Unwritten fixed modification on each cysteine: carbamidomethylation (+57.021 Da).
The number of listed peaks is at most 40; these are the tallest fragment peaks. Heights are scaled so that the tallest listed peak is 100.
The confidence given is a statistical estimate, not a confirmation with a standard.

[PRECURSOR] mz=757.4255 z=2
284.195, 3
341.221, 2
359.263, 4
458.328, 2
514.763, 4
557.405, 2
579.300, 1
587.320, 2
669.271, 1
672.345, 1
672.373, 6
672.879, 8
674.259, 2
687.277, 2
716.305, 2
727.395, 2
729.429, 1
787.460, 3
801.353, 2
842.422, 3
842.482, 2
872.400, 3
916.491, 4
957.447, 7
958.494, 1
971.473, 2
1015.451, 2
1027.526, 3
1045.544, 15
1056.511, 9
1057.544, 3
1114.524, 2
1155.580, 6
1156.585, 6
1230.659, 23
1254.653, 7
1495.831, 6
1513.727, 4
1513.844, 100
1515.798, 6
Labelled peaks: 359.263 is y3+, 458.328 is y4+, 557.405 is y5+, 787.460 is y7+, 916.491 is y8+, 1045.544 is y9+, 587.320 is y10++, 1230.659 is y11+, 672.373 is y12++, 284.195 is b3+, 341.221 is b4+, 727.395 is b7+, 842.422 is b8+, 957.447 is b9+, 1056.511 is b10+, 1155.580 is b11+, 1254.653 is b12+, 1027.526 is y9-H2O+, 514.763 is y9-NH3++, 1513.844 is prec+, 672.879 is y12++ isotope, 1156.585 is b11+ isotope
Likeliest peptide: GLIGKEEDDVVVIK
Certainty: 0.99
PTMs: none
Elemental formula: C67H116N16O23
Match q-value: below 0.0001
Protein's organism: Escherichia coli
Neutral mass: 1512.836 Da

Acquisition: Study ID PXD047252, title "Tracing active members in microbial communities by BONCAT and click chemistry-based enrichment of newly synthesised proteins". The study's record names Saccharomyces cerevisiae and Escherichia coli str. K-12 substr. W3110. Sample conditions: extract: newly synthesised protein eluate (amino acid-blocked streptavidin beads). The proteins had been digested by trypsin. MS used: Bruker Daltonics timsTOF series.